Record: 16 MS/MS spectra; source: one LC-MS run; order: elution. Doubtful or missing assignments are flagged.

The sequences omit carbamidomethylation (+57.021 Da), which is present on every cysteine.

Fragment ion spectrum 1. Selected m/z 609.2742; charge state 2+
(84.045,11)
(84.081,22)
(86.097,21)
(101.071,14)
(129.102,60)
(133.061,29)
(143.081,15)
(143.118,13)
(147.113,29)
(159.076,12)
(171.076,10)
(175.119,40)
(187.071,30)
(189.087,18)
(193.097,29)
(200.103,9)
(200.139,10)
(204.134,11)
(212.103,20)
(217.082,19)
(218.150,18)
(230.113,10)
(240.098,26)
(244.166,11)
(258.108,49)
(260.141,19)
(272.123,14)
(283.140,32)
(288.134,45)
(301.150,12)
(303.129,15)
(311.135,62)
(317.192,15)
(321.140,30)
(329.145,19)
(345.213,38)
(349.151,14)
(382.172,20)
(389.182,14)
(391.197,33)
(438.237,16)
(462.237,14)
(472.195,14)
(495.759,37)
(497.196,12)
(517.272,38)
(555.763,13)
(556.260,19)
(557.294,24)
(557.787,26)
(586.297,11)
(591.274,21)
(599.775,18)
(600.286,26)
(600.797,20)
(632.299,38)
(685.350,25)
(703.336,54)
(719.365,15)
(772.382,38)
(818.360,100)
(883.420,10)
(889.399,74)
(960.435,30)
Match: Q[Deamidated]GAAADADAEAAR (prob. 99%)
Annotated peaks:
175.12  y1 +R
317.19  y3 +AA
517.27  y5 +AE
632.30  y6 +D
703.34  y7 +A
818.36  y8 +D
889.40  y9 +A
960.44  y10 +A
187.07  b2 +Q[Deamidated]G
258.11  b3 +A
329.15  b4 +A
240.10  b3-H2O
311.14  b4-H2O
382.17  b5-H2O
497.20  b6-H2O
159.08  a2
230.11  a3
301.15  a4
200.10  internal GAA
272.12  internal AEA
84.05  Imm-E-H2O

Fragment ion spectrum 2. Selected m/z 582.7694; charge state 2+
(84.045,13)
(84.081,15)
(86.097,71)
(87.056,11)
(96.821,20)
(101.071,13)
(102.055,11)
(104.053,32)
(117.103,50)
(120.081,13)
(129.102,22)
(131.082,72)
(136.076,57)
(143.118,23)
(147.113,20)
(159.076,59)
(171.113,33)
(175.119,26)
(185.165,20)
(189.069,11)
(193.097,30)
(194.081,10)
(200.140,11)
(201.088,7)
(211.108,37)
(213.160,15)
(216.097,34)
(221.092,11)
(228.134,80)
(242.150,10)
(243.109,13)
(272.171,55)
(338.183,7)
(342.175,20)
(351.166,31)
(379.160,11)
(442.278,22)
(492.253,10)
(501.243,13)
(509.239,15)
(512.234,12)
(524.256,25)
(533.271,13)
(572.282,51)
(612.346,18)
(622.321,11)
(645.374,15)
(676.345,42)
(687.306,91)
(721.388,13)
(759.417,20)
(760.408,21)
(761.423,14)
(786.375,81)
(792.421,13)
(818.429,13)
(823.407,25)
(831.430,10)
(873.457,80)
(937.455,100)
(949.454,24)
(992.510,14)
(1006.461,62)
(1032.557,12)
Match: SAGYVDAYYR (prob. 99%)
Annotated peaks:
175.12  y1 +R
338.18  y2 +Y
501.24  y3 +Y
572.28  y4 +A
687.31  y5 +D
786.38  y6 +V
1006.46  y8 +GY
159.08  b2 +SA
216.10  b3 +G
379.16  b4 +Y
131.08  a2
351.17  a4
136.08  Imm-Y

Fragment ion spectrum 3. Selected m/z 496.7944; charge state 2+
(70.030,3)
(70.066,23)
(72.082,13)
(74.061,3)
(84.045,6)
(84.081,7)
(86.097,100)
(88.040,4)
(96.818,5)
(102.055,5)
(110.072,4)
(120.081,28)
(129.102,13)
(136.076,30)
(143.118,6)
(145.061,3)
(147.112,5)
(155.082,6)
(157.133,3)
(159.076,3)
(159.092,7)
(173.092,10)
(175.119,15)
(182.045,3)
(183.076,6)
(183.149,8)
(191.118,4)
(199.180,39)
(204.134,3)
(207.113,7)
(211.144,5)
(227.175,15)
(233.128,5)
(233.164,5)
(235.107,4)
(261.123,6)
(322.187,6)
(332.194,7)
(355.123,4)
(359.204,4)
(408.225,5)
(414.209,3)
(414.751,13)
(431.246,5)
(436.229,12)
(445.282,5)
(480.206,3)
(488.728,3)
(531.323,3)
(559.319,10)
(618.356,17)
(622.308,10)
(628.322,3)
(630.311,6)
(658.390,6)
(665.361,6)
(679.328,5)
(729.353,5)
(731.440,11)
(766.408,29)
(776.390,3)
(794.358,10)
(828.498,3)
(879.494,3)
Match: ILTGYLGAGK (prob. 90%)
Annotated peaks:
147.11  y1 +K
204.13  y2 +G
332.19  y4 +GA
665.36  y7 +GYL
766.41  y8 +T
879.49  y9 +L
227.18  b2 +IL
129.10  y1-H2O
431.25  y9-H2O++
199.18  a2
159.08  internal TG
74.06  Imm-T
84.08  Imm-K-NH3
86.10  Imm-L/I
136.08  Imm-Y

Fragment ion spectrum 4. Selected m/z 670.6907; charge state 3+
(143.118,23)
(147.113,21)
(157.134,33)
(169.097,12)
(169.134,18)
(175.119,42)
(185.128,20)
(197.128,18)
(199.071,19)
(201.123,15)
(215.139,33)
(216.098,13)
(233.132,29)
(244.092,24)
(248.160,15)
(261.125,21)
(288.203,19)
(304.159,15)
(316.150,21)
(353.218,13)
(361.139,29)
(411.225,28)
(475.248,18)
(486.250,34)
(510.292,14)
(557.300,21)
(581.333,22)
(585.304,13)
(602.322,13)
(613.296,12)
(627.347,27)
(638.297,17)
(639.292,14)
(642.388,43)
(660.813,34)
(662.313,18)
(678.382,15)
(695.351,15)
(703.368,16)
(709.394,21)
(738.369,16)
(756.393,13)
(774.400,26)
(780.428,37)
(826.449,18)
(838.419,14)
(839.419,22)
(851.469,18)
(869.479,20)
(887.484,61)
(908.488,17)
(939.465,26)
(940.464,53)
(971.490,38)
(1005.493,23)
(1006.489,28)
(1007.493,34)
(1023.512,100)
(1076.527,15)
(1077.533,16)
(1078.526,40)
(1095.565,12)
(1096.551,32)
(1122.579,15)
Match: ALTSKADSLVN[Deamidated]GAAQAVYTK via the M+1 peak (prob. 90%)
Annotated peaks:
147.11  y1 +K
248.16  y2 +T
411.23  y3 +Y
510.29  y4 +V
581.33  y5 +A
709.39  y6 +Q
780.43  y7 +A
851.47  y8 +A
908.49  y9 +G
1023.51  y10 +N[Deamidated]
1122.58  y11 +V
185.13  b2 +AL
774.40  b8
887.48  b9 +L
1005.49  y10-H2O
1006.49  y10-NH3
756.39  b8-H2O
869.48  b9-H2O
157.13  a2
244.09  internal N[Deamidated]GA
316.15  internal DSL
1007.49  y10-NH3 M+1

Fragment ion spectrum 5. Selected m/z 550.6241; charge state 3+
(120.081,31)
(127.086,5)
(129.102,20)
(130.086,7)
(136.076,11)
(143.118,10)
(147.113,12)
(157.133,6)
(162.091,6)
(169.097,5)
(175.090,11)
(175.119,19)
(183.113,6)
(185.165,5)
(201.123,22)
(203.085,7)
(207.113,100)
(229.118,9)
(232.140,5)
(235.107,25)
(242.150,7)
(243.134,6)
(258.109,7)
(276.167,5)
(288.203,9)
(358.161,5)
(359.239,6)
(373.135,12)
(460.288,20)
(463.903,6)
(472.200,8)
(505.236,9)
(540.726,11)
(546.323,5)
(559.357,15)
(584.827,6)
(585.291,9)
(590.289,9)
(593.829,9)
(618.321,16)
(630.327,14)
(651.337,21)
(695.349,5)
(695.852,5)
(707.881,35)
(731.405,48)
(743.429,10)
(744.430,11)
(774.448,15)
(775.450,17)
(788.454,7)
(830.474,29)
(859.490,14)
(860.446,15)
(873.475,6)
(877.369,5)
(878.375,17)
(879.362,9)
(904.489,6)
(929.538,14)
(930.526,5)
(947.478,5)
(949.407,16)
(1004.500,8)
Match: SFLDEQVVGQEAAKK via the M+1 peak (prob. 99%)
Annotated peaks:
147.11  y1 +K
546.32  y5
731.41  y7 +GQ
830.47  y8 +V
929.54  y9 +V
593.83  y11++ +EQ
651.34  y12++ +D
707.88  y13++ +L
235.11  b2 +SF
129.10  y1-H2O
130.09  y1-NH3
207.11  a2
201.12  internal LD-CO
229.12  internal LD
258.11  internal EQ
358.16  internal LDE
373.14  internal DEQ
472.20  internal DEQV
120.08  Imm-F

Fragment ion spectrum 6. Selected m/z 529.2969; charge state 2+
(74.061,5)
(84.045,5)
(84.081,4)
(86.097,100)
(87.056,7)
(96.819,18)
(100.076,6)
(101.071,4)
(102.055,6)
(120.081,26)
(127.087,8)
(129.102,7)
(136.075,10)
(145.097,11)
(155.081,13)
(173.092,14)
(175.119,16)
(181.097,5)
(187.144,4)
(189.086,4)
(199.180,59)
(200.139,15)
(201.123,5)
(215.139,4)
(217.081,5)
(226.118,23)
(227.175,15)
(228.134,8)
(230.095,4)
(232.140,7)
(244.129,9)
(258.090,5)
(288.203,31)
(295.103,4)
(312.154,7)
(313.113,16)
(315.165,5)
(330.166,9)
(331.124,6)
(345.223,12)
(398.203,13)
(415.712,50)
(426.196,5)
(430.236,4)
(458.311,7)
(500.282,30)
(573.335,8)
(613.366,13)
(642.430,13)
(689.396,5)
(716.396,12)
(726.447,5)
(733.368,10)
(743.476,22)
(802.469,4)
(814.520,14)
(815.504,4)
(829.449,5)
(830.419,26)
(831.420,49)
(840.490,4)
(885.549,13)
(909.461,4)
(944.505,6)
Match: LIPCLDVAR via the M+1 peak (prob. 98%)
Annotated peaks:
175.12  y1 +R
345.22  y3 +VA
573.34  y5 +LD
733.37  y6 +C
830.42  y7 +P
415.71  y7++
227.18  b2 +LI
199.18  a2
86.10  Imm-L/I
831.42  y7 M+1

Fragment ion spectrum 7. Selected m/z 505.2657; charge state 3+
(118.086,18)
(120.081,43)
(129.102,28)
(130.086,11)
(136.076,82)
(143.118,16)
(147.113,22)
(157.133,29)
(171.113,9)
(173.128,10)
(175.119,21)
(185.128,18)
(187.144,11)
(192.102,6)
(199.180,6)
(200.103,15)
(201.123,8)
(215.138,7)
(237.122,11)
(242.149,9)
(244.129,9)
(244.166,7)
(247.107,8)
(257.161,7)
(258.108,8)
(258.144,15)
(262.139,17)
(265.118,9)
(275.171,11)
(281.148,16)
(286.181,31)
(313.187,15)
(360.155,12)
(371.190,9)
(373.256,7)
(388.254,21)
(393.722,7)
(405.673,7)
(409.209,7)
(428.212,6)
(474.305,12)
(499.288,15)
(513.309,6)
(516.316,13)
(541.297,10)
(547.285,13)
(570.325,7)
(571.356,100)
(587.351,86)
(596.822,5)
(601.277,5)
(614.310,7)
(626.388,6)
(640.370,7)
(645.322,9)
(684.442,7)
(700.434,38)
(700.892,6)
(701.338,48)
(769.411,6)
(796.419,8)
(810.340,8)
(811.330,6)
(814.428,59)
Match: YTSGGNFTIPTVVR via the M+2 peak (prob. 75%) / YTSGGN[Deamidated]FTIPTVVR via the M+1 peak (prob. 10%)
The extra dalton could be deamidation or an isotope peak.
Annotated peaks, assuming the first:
175.12  y1 +R
373.26  y3 +VV
474.31  y4 +T
571.36  y5 +P
286.18  y5++
684.44  y6 +I
265.12  b2 +YT
257.16  y2-NH3
247.11  b2-H2O
810.34  b8-H2O
811.33  b8-NH3
237.12  a2
120.08  Imm-F
136.08  Imm-Y

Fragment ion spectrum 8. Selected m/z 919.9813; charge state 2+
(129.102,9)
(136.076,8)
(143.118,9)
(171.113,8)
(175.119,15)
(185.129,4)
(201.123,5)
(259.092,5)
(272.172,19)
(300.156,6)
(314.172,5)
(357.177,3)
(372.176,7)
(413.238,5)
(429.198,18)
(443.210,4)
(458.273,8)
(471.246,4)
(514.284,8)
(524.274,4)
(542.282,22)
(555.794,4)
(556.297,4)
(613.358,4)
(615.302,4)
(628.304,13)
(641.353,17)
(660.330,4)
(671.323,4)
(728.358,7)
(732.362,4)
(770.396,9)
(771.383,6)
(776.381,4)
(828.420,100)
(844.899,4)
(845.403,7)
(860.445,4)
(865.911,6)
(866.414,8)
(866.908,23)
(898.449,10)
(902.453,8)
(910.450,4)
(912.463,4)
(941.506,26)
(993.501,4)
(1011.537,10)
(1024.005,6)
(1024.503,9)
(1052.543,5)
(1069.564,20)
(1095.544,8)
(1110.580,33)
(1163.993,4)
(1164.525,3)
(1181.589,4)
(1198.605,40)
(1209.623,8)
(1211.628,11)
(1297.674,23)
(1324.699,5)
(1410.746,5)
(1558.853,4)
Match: AVQ[Deamidated]ELVEQLPASDSVPR (prob. 99%)
Annotated peaks:
175.12  y1 +R
272.17  y2 +P
458.27  y4 +SV
660.33  y6 +SD
828.42  y8 +PA
941.51  y9 +L
1069.56  y10 +Q
1198.61  y11 +E
1297.67  y12 +V
1410.75  y13 +L
171.11  b2 +AV
300.16  b3 +Q[Deamidated]
429.20  b4 +E
542.28  b5 +L
641.35  b6 +V
770.40  b7 +E
898.45  b8 +Q
1011.54  b9 +L
1052.54  y10-NH3
1181.59  y11-NH3
524.27  b5-H2O
143.12  a2
514.28  a5
613.36  a6
259.09  internal Q[Deamidated]E
357.18  internal VEQ
372.18  internal Q[Deamidated]EL
471.25  internal VQ[Deamidated]EL

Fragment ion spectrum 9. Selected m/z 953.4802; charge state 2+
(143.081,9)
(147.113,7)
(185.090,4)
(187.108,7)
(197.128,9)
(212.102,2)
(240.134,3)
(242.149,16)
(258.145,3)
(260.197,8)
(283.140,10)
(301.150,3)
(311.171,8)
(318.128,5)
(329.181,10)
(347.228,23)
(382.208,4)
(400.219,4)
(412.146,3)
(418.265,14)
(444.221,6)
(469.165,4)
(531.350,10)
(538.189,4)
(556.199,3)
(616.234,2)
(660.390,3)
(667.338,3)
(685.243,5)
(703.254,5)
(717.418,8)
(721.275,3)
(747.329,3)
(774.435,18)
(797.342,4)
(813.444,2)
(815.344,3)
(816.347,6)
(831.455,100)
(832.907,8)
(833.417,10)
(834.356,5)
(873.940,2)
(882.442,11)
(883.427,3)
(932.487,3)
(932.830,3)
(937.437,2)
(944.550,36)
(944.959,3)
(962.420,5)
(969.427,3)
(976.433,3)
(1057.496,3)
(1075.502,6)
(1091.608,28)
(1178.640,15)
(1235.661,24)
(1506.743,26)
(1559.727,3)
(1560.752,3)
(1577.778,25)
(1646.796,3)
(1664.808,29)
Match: AAVSAD[Dehydrated]SSGSFIGGGELASLK (prob. 40%) / AAVSADSS[Dehydrated]GSFIGGGELASLK (prob. 25%) / AAVSADS[Dehydrated]SGSFIGGGELASLK (prob. 20%)
These differ only in where the modification sits.
Annotated peaks, assuming the first:
147.11  y1 +K
260.20  y2 +L
347.23  y3 +S
418.27  y4 +A
531.35  y5 +L
660.39  y6 +E
717.42  y7 +G
774.44  y8 +G
831.46  y9 +G
1091.61  y11 +FI
1178.64  y12 +S
1235.66  y13 +G
1506.74  y16 +D[Dehydrated]SS
1577.78  y17 +A
1664.81  y18 +S
832.91  y18++
882.44  y19++ +V
143.08  b2 +AA
242.15  b3 +V
329.18  b4 +S
400.22  b5 +A
815.34  b10
962.42  b11 +F
1075.50  b12 +I
1559.73  b18
813.44  y9-H2O
1560.75  y17-NH3
311.17  b4-H2O
382.21  b5-H2O
797.34  b10-H2O
1057.50  b12-H2O
944.96  parent-NH3++
187.11  internal VS
240.13  internal AVS-H2O
258.15  internal AVS

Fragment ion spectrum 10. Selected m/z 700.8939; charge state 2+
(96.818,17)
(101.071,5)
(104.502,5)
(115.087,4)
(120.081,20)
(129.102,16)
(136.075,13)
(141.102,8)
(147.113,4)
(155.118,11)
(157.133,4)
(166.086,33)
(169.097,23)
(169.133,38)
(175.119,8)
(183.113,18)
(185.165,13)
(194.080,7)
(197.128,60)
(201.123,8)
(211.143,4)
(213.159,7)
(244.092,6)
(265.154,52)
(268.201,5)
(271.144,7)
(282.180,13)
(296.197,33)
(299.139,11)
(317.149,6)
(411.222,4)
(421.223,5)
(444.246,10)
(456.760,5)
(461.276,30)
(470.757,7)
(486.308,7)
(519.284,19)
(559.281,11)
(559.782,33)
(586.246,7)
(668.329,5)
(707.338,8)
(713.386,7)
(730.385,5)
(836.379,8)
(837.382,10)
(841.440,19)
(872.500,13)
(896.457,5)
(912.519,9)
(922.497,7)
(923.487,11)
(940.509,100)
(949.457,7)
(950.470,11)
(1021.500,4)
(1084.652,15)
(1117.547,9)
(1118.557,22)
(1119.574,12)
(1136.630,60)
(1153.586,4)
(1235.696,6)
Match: KLIDQDQVPVVF (prob. 99%)
Annotated peaks:
166.09  y1 +F
265.15  y2 +V
461.28  y4 +PV
713.39  b6
841.44  b7 +Q
421.22  b7++
940.51  b8 +V
470.76  b8++
519.28  b9++ +P
1136.63  b10 +V
1235.70  b11 +V
922.50  b8-H2O
923.49  b8-NH3
912.52  a8
296.20  internal VPV
101.07  Imm-Q
120.08  Imm-F

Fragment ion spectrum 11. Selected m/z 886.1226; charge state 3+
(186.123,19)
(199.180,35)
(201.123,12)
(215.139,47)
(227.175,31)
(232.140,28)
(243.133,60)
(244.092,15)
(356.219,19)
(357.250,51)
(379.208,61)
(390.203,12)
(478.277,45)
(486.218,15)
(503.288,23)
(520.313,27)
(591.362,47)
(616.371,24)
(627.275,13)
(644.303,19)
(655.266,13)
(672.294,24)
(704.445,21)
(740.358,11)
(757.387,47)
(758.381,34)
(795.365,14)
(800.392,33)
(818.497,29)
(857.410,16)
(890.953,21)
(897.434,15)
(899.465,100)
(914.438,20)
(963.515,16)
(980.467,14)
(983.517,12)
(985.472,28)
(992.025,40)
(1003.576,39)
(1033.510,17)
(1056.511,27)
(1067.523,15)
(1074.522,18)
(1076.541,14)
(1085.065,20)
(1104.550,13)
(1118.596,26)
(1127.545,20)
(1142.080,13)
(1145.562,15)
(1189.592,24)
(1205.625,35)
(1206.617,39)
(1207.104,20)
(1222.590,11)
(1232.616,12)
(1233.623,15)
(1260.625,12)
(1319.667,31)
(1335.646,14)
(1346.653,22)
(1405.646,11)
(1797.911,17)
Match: LEENWGKPPGNLNSDGQNLLVFGR via the M+2 peak (prob. 90%)
Annotated peaks:
232.14  y2 +GR
379.21  y3 +F
478.28  y4 +V
591.36  y5 +L
704.45  y6 +L
818.50  y7 +N
1003.58  y9 +GQ
1118.60  y10 +D
1205.63  y11 +S
1319.67  y12 +N
1797.91  y17
899.47  y17++
963.52  y18++ +K
992.03  y19++ +G
1085.07  y20++ +W
1142.08  y21++ +N
1206.62  y22++ +E
243.13  b2 +LE
486.22  b4 +EN
672.29  b5 +W
857.41  b7 +GK
1222.59  b11
890.95  y17-NH3++
983.52  y19-NH3++
1076.54  y20-NH3++
655.27  b5-NH3
1033.51  b9-H2O
215.14  a2
644.30  a5
186.12  internal GK
199.18  internal LL-CO
227.18  internal LL
244.09  internal EN

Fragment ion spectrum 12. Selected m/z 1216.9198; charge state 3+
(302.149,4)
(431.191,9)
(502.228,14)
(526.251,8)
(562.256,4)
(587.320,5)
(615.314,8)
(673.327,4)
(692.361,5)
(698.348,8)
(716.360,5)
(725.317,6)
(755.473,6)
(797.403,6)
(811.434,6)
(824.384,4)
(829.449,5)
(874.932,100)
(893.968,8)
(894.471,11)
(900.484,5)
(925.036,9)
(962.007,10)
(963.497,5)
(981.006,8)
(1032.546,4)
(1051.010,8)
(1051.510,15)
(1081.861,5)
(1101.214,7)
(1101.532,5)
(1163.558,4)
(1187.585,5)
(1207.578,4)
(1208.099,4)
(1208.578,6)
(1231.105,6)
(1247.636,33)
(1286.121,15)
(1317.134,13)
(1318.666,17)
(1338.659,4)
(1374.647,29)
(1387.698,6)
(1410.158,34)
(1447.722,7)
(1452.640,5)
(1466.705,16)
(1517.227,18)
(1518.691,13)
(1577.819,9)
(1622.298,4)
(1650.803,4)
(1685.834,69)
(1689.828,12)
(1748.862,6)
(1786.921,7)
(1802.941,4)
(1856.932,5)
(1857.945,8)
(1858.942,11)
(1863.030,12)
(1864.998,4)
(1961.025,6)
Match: FAEGPITLAN[Deamidated]GDSFSLTSRPVSCNQSIATVTYDK via the M+1 peak (prob. 90%)
Annotated peaks:
526.25  y4
797.40  y7 +ATV
1187.59  y21++
1231.11  y22++ +S
1317.13  y24++ +GD
1374.65  y25++ +N[Deamidated]
1410.16  y26++ +A
1466.71  y27++ +L
1517.23  y28++ +T
1622.30  y30++ +PI
1650.80  y31++ +G
502.23  b5
615.31  b6 +I
716.36  b7 +T
829.45  b8 +L
900.48  b9 +A
698.35  b7-H2O
811.43  b8-H2O
587.32  a6

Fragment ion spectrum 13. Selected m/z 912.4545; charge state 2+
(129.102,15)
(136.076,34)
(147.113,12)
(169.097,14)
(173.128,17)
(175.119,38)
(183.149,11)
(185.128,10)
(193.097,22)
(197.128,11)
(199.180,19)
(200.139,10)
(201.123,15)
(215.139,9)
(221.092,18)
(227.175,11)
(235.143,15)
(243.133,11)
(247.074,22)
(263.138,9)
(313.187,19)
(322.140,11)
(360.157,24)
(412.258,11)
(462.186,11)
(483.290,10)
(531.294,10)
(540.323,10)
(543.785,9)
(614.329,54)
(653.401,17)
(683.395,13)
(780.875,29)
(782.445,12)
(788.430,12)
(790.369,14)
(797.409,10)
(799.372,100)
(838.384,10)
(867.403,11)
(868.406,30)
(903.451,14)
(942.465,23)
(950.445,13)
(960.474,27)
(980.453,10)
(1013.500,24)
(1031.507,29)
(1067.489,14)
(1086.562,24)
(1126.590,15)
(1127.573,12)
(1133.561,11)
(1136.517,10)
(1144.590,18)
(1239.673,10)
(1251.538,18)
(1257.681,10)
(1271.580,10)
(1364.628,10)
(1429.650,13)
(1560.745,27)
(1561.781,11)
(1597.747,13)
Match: LIPAGTGFSGFEEELQ[Deamidated]K (prob. 80%)
Annotated peaks:
147.11  y1 +K
980.45  y8
1067.49  y9 +S
1271.58  y11 +GF
1429.65  y13 +GT
1597.75  y15 +PA
799.37  y15++
227.18  b2 +LI
129.10  y1-H2O
790.37  y15-H2O++
199.18  a2
903.45  parent-H2O++

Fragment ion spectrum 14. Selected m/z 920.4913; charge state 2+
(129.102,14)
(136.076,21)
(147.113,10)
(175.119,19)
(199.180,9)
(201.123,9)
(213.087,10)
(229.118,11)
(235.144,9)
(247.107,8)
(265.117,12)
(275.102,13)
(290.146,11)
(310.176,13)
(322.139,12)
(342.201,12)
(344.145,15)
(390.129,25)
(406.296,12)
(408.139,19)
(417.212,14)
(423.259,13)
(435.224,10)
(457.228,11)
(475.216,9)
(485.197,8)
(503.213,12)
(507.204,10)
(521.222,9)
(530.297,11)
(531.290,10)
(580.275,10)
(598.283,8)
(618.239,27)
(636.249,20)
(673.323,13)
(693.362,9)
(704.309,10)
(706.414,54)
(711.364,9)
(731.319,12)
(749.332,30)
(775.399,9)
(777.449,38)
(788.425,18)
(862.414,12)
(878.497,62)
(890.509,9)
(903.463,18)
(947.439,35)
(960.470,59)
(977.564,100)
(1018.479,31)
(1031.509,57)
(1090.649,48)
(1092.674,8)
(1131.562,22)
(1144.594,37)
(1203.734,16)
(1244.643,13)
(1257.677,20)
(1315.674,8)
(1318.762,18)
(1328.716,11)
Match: EYDLDLIVTAPSVIYK via the M+1 peak (prob. 99%)
Annotated peaks:
147.11  y1 +K
310.18  y2 +Y
423.26  y3 +I
706.41  y6 +PSV
777.45  y7 +A
878.50  y8 +T
977.56  y9 +V
1090.65  y10 +I
1203.73  y11 +L
1318.76  y12 +D
408.14  b3 +EYD
521.22  b4 +L
636.25  b5 +D
749.33  b6 +L
862.41  b7 +I
129.10  y1-H2O
275.10  b2-H2O
390.13  b3-H2O
503.21  b4-H2O
618.24  b5-H2O
731.32  b6-H2O
265.12  a2
201.12  internal VT
229.12  internal DL
342.20  internal LDL
344.15  internal DLD
457.23  internal DLDL
507.20  internal YDLD
136.08  Imm-Y

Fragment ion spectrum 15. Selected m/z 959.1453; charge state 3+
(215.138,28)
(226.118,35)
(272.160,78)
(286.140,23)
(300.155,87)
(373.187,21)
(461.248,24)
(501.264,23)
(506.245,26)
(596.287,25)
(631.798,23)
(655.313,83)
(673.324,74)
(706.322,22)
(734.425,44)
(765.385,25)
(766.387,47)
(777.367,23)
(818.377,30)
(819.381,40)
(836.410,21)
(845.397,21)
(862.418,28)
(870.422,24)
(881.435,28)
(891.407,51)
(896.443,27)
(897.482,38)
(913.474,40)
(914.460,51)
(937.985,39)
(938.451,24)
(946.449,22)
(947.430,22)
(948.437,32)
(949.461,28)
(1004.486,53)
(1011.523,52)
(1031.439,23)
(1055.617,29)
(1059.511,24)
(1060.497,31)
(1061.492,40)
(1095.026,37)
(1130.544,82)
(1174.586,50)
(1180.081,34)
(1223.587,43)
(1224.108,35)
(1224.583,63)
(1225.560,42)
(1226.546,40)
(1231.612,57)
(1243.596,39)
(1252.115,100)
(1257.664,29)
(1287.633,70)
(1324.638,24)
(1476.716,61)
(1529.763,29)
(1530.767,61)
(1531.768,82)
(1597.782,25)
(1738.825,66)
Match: GELAGSVAALEHPSDDEALNYGEIFLR via the M+2 peak (prob. 90%)
Annotated peaks:
734.43  y6
897.48  y7 +Y
1011.52  y8 +N
1738.83  y15
938.45  y16++ +H
1059.51  y18++ +LE
1095.03  y19++ +A
1130.54  y20++ +A
1180.08  y21++ +V
1223.59  y22++ +S
1252.12  y23++ +G
1287.63  y24++ +A
896.44  y25+++ +L
300.16  b3 +GEL
1243.60  y23-NH3++
1061.49  b21-H2O++
272.16  a3

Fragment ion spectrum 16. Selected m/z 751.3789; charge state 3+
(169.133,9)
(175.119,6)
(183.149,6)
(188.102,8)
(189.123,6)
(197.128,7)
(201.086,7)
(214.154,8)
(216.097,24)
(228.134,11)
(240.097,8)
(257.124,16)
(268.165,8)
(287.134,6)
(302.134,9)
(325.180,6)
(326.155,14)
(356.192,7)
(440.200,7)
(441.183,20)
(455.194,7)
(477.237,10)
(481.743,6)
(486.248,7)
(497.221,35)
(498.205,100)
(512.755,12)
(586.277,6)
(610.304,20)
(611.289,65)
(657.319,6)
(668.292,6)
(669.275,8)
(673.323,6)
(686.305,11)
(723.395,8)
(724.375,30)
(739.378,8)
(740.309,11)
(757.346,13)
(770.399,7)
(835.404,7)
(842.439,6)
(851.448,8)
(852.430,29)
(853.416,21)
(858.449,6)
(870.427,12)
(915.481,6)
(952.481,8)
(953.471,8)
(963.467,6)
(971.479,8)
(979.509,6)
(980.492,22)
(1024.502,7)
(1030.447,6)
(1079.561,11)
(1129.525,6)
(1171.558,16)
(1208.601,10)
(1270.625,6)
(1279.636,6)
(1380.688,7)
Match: AGLPDGEDVVAFQCRNPIHR via the M+1 peak (prob. 40%)
Annotated peaks:
175.12  y1 +R
952.48  y7
953.47  b10
1024.50  b11 +A
1171.56  b12 +F
1380.69  y11-NH3
214.15  a3

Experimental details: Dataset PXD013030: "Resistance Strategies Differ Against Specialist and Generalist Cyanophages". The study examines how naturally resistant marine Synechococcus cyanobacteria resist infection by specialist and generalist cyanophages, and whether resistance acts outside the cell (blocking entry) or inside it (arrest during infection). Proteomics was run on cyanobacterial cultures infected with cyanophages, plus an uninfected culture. The digest was prepared with trypsin. Instrument: Q Exactive (fragmentation by HCD).